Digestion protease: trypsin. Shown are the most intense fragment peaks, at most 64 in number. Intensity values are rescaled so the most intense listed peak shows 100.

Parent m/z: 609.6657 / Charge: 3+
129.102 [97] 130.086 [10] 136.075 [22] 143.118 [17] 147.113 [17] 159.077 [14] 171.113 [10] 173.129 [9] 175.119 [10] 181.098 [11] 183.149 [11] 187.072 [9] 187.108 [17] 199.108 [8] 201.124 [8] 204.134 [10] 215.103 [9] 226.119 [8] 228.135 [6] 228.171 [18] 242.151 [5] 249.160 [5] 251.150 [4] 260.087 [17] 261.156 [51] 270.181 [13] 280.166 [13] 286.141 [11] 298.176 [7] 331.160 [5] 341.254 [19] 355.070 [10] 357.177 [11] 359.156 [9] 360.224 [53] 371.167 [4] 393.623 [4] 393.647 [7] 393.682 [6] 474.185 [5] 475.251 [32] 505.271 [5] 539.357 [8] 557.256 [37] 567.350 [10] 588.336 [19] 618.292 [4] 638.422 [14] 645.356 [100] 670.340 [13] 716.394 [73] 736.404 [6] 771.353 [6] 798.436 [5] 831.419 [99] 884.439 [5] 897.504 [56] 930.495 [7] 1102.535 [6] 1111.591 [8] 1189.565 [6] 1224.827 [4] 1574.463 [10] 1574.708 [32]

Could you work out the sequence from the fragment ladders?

The precursor is at m/z 609.6657, its charge is 3+, and its neutral mass is 1825.975 Da.

y ions, from the C-terminus, starting at water plus a proton (19.018):
y1 147.113: +128.095 = K
y2 204.134: +57.021 = G
y3 261.156: +57.022 = G
y4 360.224: +99.068 = V
y5 475.251: +115.027 = D
y6 588.336: +113.085 = L/I
y7 645.356: +57.020 = G
y8 716.394: +71.038 = A
y9 831.419: +115.025 = D
y10 930.495: +99.076 = V
y12 1102.535: +172.040 = a gap that could be D + G
y13 1189.565: +87.030 = S
What remains between the final y ion and the whole peptide (MH+)? 637.42 = unidentified residues

b series from the N-terminal end, starting value H+ (1.007):
b2 228.171: +227.164 = a gap that could be K + V
b3 341.254: +113.083 = L/I
b5 539.357: +198.103 = a gap that could be P + T
b6 638.422: +99.065 = V
b 897.504: +259.082 = a gap that could be C(+57.02) + V, or M + Q
b 1111.591: +214.087 = a gap that could be D + V

What the steps support is [227.164]L[198.103]VS[172.040]VDAGLDVGGK; they leave the rest open. Read L as L or I.

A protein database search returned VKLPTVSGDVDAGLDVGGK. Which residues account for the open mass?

- VK: calculated 227.163, observed 227.164
- PT: calculated 198.100, observed 198.103
- GD: calculated 172.048, observed 172.040
Whole peptide: calculated 1825.979 Da, measured 1825.975.

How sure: 0.99
Fragment matches: y7 at 645.356, y9 at 831.419, y1-H2O at 129.102, y8 at 716.394, b9 at 897.504, y4 at 360.224, y3 at 261.156, PTVSGD internal at 557.256, y5 at 475.251, b3 at 341.254, y6 at 588.336, b2 at 228.171, y2-NH3 at 187.108, GL-CO internal at 143.118, SGD internal at 260.087, y1 at 147.113, DA-CO internal at 159.077, b6 at 638.422, PTV-H2O internal at 280.166, b5++ at 270.181, DAGL internal at 357.177, VDA internal at 286.141, PT-H2O internal at 181.098, y1-NH3 at 130.086, y2 at 204.134, GL internal at 171.113, TV-CO internal at 173.129, DV internal at 215.103, VSGD internal at 359.156, DA internal at 187.072, PT internal at 199.108, b5 at 539.357, b11 at 1111.591, TV internal at 201.124, y10 at 930.495, PTV internal at 298.176, y12 at 1102.535, y13 at 1189.565, AGL internal at 242.151